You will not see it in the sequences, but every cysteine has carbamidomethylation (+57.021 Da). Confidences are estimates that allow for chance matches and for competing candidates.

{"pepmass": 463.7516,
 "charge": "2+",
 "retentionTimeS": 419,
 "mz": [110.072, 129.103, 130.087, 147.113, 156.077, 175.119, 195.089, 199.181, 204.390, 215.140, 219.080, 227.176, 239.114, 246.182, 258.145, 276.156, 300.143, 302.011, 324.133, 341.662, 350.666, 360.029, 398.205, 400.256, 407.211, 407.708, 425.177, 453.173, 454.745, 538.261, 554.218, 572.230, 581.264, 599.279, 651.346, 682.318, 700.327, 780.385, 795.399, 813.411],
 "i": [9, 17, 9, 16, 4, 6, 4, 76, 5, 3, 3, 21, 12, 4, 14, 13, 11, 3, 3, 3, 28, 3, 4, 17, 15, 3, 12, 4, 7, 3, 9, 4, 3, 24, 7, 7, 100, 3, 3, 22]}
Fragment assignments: 110.072 imm(H), 129.103 y1-H2O, 130.087 y1-NH3, 147.113 y1, 195.089 internal HG, 199.181 a2, 215.140 internal IT, 227.176 b2, 239.114 internal TH, 258.145 y2-H2O, 276.156 y2, 300.143 y5^2, 324.133 internal HGE, 341.662 y6-H2O^2, 350.666 y6^2, 398.205 y7-H2O^2, 407.211 y7^2, 425.177 internal THGE, 453.173 internal HGEE, 454.745 precursor-H2O^2, 581.264 y5-H2O, 599.279 y5, 651.346 b6, 682.318 y6-H2O, 700.327 y6, 780.385 b7, 795.399 y7-H2O, 813.411 y7
Best candidate: IITHGEEK
Est. probability: 0.98
PTMs: none
Elemental formula: C40H67N11O14
Calculated mass: 925.4869 Da
Precursor mass error: +1.9 ppm
Matched intensity: 88%
Cleavages seen: 5 of 7
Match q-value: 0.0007
From protein: Myosin regulatory light chain 2, ventricular/cardiac muscle isoform (MYL2, P10916)
Specificity: one end was not made by the enzyme
Order not shown by the fragments: H4-E6

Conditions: Material from Homo sapiens was analysed. Sample conditions: run type: pooled QC; method: Q Exactive HF-X, label-free data-dependent acquisition, unfractionated. Enzymatic digestion was performed using trypsin. Peptide fragmentation: HCD.